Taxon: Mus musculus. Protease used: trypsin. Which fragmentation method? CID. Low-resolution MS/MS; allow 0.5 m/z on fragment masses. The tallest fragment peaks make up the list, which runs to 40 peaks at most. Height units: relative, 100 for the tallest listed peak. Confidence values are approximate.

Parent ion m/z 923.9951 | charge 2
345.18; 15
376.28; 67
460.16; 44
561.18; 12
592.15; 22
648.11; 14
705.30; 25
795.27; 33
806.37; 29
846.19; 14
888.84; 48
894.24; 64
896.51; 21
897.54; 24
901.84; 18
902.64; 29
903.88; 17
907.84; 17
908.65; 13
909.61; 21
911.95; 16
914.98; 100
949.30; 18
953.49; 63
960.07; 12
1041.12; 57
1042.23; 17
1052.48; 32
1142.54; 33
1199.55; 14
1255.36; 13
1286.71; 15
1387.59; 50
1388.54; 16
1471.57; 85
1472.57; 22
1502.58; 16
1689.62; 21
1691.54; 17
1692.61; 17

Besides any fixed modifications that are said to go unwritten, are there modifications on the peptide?
Yes, list a TMT 6/10/11-plex tag on the N-terminus and a TMT 6/10/11-plex tag on K12.

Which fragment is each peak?
376.28 is y1+ +K(tmt) | 592.15 is y3+ +TD | 705.30 is y4+ +L | 806.37 is y5+ +T | 953.49 is y6+ +F | 1052.48 is y7+ +V | 1199.55 is y8+ +F | 1286.71 is y9+ +S | 1387.59 is y10+ +T | 1502.58 is y11+ +D | 345.18 is b1+ +(tmt)-D | 460.16 is b2+ +D | 561.18 is b3+ +T | 648.11 is b4+ +S | 795.27 is b5+ +F | 894.24 is b6+ +V | 1041.12 is b7+ +F | 1142.54 is b8+ +T | 1255.36 is b9+ +L | 1471.57 is b11+ +TD | 914.98 is prec-H2O++ | 1042.23 is b7+ M+1 | 1388.54 is y10+ M+1 | 1472.57 is b11+ M+1

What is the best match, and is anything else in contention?
(tmt)-DDTSFVFTLTDK(tmt) (0.99)